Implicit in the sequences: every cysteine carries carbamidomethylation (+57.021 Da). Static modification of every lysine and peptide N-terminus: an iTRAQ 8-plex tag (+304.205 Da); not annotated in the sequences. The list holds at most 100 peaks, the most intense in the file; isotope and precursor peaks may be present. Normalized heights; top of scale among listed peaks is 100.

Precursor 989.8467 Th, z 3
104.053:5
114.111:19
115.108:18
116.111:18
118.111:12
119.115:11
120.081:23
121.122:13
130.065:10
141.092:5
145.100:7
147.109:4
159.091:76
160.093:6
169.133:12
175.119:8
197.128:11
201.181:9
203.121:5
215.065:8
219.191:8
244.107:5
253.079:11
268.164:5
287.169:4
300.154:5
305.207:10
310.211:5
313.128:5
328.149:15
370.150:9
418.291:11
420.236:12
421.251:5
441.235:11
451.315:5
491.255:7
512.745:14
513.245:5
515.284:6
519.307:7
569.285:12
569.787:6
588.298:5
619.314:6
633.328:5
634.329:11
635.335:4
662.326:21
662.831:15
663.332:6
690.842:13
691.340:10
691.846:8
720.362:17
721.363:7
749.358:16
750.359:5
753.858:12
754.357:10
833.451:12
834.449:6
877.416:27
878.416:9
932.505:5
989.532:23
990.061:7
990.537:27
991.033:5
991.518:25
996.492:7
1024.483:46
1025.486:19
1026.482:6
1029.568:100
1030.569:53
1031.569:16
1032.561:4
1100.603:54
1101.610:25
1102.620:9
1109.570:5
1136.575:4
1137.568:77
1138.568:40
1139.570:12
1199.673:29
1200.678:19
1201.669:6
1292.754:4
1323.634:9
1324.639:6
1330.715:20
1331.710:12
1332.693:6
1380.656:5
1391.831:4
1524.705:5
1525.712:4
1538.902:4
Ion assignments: 175.12 y1, 491.26 y5, 619.31 y6, 720.36 y7, 833.45 y8, 932.51 y9, 1029.57 y10, 515.28 y10++, 1100.60 y11, 1199.67 y12, 1330.72 y13, 420.24 b1, 519.31 b2, 634.33 b3, 749.36 b4, 877.42 b5, 1024.48 b6, 1137.57 b7, 1323.63 b8, 1380.66 b9, 1524.71 b11, 721.36 a4, 996.49 a6, 1109.57 a7, 169.13 internal PV-CO, 197.13 internal PV, 244.11 internal WG, 268.16 internal VAP, 310.21 internal PVI, 104.05 immonium M, 159.09 immonium W, 114.11 reporter ion, 115.11 reporter ion, 116.11 reporter ion, 118.11 reporter ion, 119.12 reporter ion, 121.12 reporter ion, 160.09 immonium W M+1, 635.34 b3 M+1, 750.36 b4 M+1, 834.45 y8 M+1, 878.42 b5 M+1, 1025.49 b6 M+1, 1026.48 b6 M+2, 1030.57 y10 M+1, 1031.57 y10 M+2, 1101.61 y11 M+1, 1102.62 y11 M+2, 1138.57 b7 M+1, 1139.57 b7 M+2, 1200.68 y12 M+1, 1324.64 b8 M+1, 1331.71 y13 M+1, 1525.71 b11 M+1
Proposed peptide: DVDDQFLWGSGLMVAPVITQGATSR
Confidence in the match: 99%
Mods: only the fixed ones | Chemical formula: C124[13C]7H207N34[15N]O41S | Calculated mass: 2966.5115 Da | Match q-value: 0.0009 | From protein: Alpha glucosidase (glu, Q9NFY8) | Species: Penaeus vannamei | Observed mass: 2966.518 Da

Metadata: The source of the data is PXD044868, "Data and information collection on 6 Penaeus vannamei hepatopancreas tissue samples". Species of origin: Penaeus vannamei. Recorded for this sample: material: hepatopancreas; treatment: white spot syndrome virus infection; time: 12 h post infection. Enzyme: trypsin. The instrument used was Q Exactive HF.